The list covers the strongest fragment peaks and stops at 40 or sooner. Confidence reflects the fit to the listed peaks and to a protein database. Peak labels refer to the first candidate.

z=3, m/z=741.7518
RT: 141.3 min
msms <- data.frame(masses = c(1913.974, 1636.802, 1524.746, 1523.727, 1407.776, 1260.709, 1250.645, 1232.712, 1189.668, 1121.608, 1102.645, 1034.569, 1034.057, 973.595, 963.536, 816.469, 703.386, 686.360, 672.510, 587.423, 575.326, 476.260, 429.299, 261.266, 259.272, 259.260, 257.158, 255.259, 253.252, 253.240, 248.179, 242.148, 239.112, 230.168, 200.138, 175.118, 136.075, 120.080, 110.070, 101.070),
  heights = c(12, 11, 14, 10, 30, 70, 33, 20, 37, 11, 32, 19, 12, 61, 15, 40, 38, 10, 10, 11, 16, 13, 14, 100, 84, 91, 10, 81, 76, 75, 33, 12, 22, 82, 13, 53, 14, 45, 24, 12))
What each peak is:
y1 +R: 175.118
y4 +MAV: 476.260
y5 +V: 575.326
y6 +Q: 703.386
y7 +L: 816.469
y8 +F: 963.536
y9 +A: 1034.569
y10 +S: 1121.608
y11 +E: 1250.645
y14 +GTD: 1523.727
b1 +(+229.16)-K(+229.16): 587.423
b5: 973.595
b6 +E: 1102.645
b7 +S: 1189.668
b8 +A: 1260.709
b9 +F: 1407.776
y2-NH3: 257.158
y6-NH3: 686.360
a2: 672.510
a8: 1232.712
internal LQ: 242.148
imm. Q: 101.070
imm. F: 120.080
tag ion: 230.168
Putative peptide: (+229.16)-K(+229.16)IGTDESAFLQVMAVR (high)
PTMs: a TMT 6/10/11-plex tag on the N-terminus and a TMT 6/10/11-plex tag on K1
Matched intensity: 50%
Protein: Annexin (MGAL_10B036315, A0A8B6HKX6)
Protein positions: 101-116
Protein's organism: Mytilus galloprovincialis

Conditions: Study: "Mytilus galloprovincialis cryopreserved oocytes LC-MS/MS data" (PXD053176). The origin of the sample is Mytilus galloprovincialis. The sample: material: oocytes; multiplexed conditions: seawater control, DMSO 1.5 M, ethylene glycol 1.5 M, each cryoprotectant with flash freezing or monitored slow freezing; fraction: 7. Digestion enzyme: trypsin. The mass spectrometer was LTQ Orbitrap Elite.